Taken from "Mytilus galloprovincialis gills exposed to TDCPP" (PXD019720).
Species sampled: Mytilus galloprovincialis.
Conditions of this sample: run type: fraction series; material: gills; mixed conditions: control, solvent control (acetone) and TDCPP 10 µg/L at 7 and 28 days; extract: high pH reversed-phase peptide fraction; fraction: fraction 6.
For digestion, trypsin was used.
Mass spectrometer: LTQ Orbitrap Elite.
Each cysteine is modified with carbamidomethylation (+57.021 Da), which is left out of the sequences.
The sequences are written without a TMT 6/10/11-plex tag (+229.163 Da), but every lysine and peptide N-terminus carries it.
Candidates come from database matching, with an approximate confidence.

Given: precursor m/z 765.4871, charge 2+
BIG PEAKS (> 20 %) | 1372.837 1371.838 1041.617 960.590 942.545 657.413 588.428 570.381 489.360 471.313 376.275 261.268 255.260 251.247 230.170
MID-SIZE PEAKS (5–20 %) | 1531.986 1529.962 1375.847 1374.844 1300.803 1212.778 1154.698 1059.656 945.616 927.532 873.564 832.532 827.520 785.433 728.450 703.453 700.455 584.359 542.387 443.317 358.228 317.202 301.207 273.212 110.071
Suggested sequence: AGLVSAVDVLK
Match probability: 0.99
Modifications: only the fixed ones | Calculated monoisotopic mass: 1528.9594 Da | Precursor mass error: +0.1 ppm | Share of listed intensity explained: 54% | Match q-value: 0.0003 | Protein match: Aminopeptidase (MGAL_10B019629, A0A8B6D196) | Protein positions: 655-665 | Protein's organism: Mytilus galloprovincialis | Neutral mass: 1528.960 Da
Peak assignments:
376.275,y1
489.360,y2
588.428,y3
703.453,y4
873.564,y6
960.590,y7
1059.656,y8
301.207,b1
358.228,b2
471.313,b3
570.381,b4
657.413,b5
728.450,b6
827.520,b7
942.545,b8
1041.617,b9
1154.698,b10
273.212,a1
443.317,a3
542.387,a4
700.455,a6
1529.962,precursor
230.170,intact tag